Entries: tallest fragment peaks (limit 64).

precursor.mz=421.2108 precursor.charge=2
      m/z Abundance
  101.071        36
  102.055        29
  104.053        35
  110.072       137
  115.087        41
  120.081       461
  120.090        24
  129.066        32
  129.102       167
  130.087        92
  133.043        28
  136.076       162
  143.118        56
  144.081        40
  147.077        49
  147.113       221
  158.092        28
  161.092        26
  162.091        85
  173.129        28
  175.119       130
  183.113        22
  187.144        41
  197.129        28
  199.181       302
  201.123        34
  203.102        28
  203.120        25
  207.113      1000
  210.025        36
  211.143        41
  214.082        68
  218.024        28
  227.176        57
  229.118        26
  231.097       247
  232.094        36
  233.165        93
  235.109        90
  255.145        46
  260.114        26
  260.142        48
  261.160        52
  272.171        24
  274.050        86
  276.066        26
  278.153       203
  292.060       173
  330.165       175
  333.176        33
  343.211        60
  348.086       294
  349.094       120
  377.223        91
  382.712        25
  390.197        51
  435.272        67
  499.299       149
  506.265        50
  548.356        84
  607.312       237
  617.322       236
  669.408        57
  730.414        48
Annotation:
m/z 102.055: E immonium
m/z 104.053: M immonium
m/z 120.081: F immonium
m/z 129.102: y1-H2O
m/z 130.087: y1-NH3
m/z 147.113: y1
m/z 207.113: a2
m/z 235.109: b2
m/z 260.142: y2-H2O
m/z 278.153: y2
m/z 330.165: int(TEV)
m/z 377.223: y3
m/z 506.265: y4
m/z 607.312: y5
Interpretation: SFTEVMK (99%)
Mods: none
Calculated mass: 840.4051 Da
Precursor error: +2.3 ppm
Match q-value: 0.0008
From protein: Uncharacterized protein (CHLRE_17g721250v5, A0A2K3CQB1)
Position in protein: 8-14
Observed mass: 840.407 Da
Stretches of unproven order: S1-F2

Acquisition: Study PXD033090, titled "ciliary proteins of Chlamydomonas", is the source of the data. The sample under study is from Chlamydomonas reinhardtii. Recorded for this sample: strain: 21gr (CC-1690, mt+); genotype: wild type; material: cilia. Protease used: trypsin. The fragmentation method was HCD, and the measurements were made on Q Exactive HF.